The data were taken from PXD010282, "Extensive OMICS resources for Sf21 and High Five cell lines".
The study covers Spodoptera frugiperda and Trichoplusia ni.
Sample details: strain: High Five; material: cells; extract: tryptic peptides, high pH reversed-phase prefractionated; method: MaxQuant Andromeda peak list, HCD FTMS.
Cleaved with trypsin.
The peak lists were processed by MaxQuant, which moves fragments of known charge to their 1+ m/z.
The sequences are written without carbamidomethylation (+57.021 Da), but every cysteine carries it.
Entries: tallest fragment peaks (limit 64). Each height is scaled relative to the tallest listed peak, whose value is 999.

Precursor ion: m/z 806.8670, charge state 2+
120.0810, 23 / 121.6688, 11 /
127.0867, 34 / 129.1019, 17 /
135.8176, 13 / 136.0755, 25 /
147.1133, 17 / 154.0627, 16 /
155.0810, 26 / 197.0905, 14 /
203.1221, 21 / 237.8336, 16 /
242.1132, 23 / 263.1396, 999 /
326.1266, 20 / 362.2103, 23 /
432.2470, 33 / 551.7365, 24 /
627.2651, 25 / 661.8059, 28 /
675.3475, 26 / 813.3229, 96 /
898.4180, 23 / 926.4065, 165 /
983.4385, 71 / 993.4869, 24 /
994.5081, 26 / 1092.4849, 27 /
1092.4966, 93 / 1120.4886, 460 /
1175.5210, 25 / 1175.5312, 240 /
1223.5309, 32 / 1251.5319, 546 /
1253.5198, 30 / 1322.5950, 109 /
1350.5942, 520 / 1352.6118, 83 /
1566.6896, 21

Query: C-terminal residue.
Residue: phenylalanine (F).

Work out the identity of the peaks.
120.0810 (imm F) | 127.0867 (a2+) | 155.0810 (b2+) | 242.1132 (b3+) | 263.1396 (y2+) | 326.1266 (int. GHM) | 362.2103 (y3+) | 551.7365 (b11-H2O++) | 813.3229 (b8+) | 898.4180 (a9+) | 926.4065 (b9+) | 983.4385 (b10+) | 1092.4966 (a11+) | 1120.4886 (b11+) | 1223.5309 (a12+) | 1251.5319 (b12+) | 1322.5950 (a13+) | 1350.5942 (b13+)

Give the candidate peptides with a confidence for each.
GPSSESMHIGHMVPF (confidence 99%)

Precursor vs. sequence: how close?
The theoretical m/z is 806.8660, which gives an error of +1.3 ppm.

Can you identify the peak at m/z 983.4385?
The signal at m/z 983.4385 corresponds to b10+, namely the first 10 residues (GPSSESMHIG), charge 1+.

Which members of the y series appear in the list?
y2 and y3.

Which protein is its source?
Tryptophan--tRNA ligase, cytoplasmic (LOC113498613, A0A7E5W1V2, Trichoplusia ni), residues 99 to 113.